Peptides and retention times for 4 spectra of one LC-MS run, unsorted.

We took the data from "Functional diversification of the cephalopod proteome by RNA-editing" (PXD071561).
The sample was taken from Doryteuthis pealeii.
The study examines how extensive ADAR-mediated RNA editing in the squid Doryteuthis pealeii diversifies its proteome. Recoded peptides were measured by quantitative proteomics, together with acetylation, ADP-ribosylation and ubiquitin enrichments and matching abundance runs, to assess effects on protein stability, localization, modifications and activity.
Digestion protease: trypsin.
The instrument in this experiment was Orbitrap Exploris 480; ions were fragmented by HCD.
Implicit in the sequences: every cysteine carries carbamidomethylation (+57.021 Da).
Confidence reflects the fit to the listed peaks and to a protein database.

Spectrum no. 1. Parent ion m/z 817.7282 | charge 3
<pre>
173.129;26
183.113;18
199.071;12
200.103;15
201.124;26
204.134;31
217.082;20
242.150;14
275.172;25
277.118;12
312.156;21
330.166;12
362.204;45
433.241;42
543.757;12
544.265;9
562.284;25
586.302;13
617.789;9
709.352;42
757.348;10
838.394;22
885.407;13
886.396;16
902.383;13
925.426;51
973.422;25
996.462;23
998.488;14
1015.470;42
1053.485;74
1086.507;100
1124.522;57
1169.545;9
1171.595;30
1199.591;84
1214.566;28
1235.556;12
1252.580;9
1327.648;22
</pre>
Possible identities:
- ISELDDRADALQAGASQ(deam)FEASAGK, secure, 99%
Fragment matches:
204.134  y2
275.172  y3
362.204  y4
433.241  y5
562.284  y6
709.352  y7
838.394  y8
925.426  y9
996.462  y10
1053.485  y11
1124.522  y12
1252.580  y13
1169.545  y23(2+)
201.124  b2
330.166  b3
1015.470  b9
1086.507  b10
543.757  b10(2+)
1199.591  b11
1327.648  b12
1235.556  y13-NH3
617.789  y13-H2O(2+)
183.113  b2-H2O
312.156  b3-H2O
173.129  a2
1171.595  a11
199.071  int. SE-H2O
200.103  int. QA
217.082  int. SE
242.150  int. LQ
277.118  int. Q(deam)F
RT: 61.5 min

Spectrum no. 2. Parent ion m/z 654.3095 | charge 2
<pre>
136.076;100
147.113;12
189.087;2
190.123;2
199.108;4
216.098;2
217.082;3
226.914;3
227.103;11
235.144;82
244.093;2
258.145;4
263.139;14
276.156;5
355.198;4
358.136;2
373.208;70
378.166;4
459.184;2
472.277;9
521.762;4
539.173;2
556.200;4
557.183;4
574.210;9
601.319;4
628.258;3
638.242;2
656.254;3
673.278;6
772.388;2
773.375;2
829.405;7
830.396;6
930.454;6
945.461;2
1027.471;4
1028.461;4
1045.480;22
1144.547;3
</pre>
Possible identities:
- YVN(deam)TGGNEVPEK, secure, 99%
Fragment matches:
147.113  y1
276.156  y2
373.208  y3
472.277  y4
601.319  y5
772.388  y7
829.405  y8
930.454  y9
1045.480  y10
1144.547  y11
263.139  b2
378.166  b3
258.145  y2-H2O
355.198  y3-H2O
1027.471  y10-H2O
1028.461  y10-NH3
235.144  a2
189.087  int. N(deam)T-CO
199.108  int. PE-CO
216.098  int. TGG
217.082  int. N(deam)T
227.103  int. PE
244.093  int. NE
358.136  int. GGNE
136.076  immonium Y
RT: 24.7 min

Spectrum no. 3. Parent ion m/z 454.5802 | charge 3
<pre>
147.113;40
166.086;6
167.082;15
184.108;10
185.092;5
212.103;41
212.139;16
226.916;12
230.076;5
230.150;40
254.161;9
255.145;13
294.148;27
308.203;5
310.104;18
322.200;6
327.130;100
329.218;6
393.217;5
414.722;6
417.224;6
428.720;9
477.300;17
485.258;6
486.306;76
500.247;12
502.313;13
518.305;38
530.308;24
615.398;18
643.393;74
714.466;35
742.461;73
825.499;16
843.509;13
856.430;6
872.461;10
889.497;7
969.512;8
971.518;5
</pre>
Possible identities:
- PNDPRYILVM(ox)K, secure, 99%
Fragment matches:
147.113  y1
294.148  y2
393.217  y3
518.305  y8(2+)
212.103  b2
327.130  b3
856.430  b7
428.720  b7(2+)
969.512  b8
485.258  b8(2+)
230.150  y2-CH4SO
329.218  y3-CH4SO
486.306  y8-CH4SO(2+)
310.104  b3-NH3
184.108  a2
417.224  int. PRY
530.308  int. PRYI
643.393  int. PRYIL
742.461  int. PRYILV
RT: 43.0 min

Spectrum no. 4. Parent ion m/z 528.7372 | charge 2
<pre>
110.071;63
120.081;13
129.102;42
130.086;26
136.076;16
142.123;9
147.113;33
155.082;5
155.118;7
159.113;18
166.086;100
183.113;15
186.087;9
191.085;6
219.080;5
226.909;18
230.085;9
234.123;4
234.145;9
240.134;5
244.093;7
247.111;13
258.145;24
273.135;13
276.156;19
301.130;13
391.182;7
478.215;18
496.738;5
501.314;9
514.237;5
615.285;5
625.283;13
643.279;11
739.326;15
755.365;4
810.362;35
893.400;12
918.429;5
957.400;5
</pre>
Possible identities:
- VM(ox)ANFSDEK, secure, 99%
Fragment matches:
147.113  y1
276.156  y2
391.182  y3
478.215  y4
625.283  y5
739.326  y6
810.362  y7
957.400  y8
247.111  b2
129.102  y1-H2O
130.086  y1-NH3
258.145  y2-H2O
893.400  y8-CH4SO
183.113  b2-CH4SO
496.738  parent-CH4SO(2+)
120.081  immonium F
RT: 22.0 min